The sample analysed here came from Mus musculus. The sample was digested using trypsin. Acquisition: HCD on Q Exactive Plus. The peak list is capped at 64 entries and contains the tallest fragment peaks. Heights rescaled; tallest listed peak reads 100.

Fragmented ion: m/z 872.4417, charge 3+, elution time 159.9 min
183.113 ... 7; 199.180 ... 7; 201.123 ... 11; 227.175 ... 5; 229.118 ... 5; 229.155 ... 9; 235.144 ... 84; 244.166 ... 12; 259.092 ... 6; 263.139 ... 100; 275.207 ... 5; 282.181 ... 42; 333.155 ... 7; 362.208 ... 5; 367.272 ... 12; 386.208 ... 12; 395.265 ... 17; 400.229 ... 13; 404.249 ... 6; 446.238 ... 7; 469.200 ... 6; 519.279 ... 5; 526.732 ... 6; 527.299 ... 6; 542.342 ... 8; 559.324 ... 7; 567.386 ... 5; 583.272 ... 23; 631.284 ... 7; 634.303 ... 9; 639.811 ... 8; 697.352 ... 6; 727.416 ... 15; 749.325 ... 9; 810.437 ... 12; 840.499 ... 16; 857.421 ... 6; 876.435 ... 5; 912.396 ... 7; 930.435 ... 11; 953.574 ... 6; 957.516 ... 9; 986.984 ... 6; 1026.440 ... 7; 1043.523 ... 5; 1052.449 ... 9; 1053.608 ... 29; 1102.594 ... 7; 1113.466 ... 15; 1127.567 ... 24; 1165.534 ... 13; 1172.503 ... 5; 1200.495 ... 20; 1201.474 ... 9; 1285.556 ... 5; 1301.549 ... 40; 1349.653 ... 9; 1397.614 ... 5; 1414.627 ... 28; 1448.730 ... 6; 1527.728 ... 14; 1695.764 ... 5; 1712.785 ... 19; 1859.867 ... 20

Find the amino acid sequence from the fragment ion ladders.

The precursor ion (m/z 872.4417, charge 3+) has a neutral mass of 2614.303 Da.

From a start of water plus a proton (19.018), the y ions read from the C-terminal end:
y2 275.207: +256.189 = perhaps K + K
y3 404.249: +129.042 = E
y4 519.279: +115.030 = D
y5 634.303: +115.024 = D
y6 749.325: +115.022 = D
y7 912.396: +163.071 = Y
y8 1026.440: +114.044 = N
y9 1113.466: +87.026 = S
y10 1200.495: +87.029 = S
y11 1301.549: +101.054 = T
y12 1414.627: +113.078 = L/I
y13 1527.728: +113.101 = L/I
y? 1859.867: +332.139 = a gap, not read here
From the final y ion to the whole peptide (MH+): 755.44 = a gap, not read here

b ladder (N-terminus first), start = proton (1.007):
b2 263.139: +262.132 = a gap that fits V + Y (order open)
b3 362.208: +99.069 = V

Between the cleavages of b 362.208 and y 1859.867, by the precursor mass: 394.24 = a gap, not read here

So far the sequence reads [262.132]V[394.24][332.139]LLTSSNYDDDE[256.189], with masses in place of the unread parts. Read L as L or I.

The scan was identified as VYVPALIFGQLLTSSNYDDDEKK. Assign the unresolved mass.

VY weighs 262.132, for the gap of 262.132.
PALI weighs 394.258, for the gap of 394.24.
FGQ weighs 332.148, for the gap of 332.139.
KK weighs 256.190, for the gap of 256.189.
Peptide mass: 2614.317 Da (calculated).

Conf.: probable
Marked peaks:
- 263.139: b2
- 235.144: a2
- 282.181: internal PAL
- 1301.549: y11
- 1414.627: y12
- 1127.567: y20(2+)
- 1859.867: y16
- 1200.495: y10
- 1712.785: y15
- 395.265: internal PALI
- 1113.466: y9
- 1527.728: y13
- 930.435: y16(2+)
- 634.303: y5
- 749.325: y6
- 199.180: internal LI-CO
- 1026.440: y8
- 912.396: y7
- 446.238: internal IFGQ
- 333.155: internal FGQ
- 986.984: y17(2+)
- 404.249: y3
- 1043.523: y18(2+)
- 275.207: y2
- 519.279: y4
- 1695.764: y15-NH3
- 1397.614: y12-NH3
- 227.175: internal LI
- 362.208: b3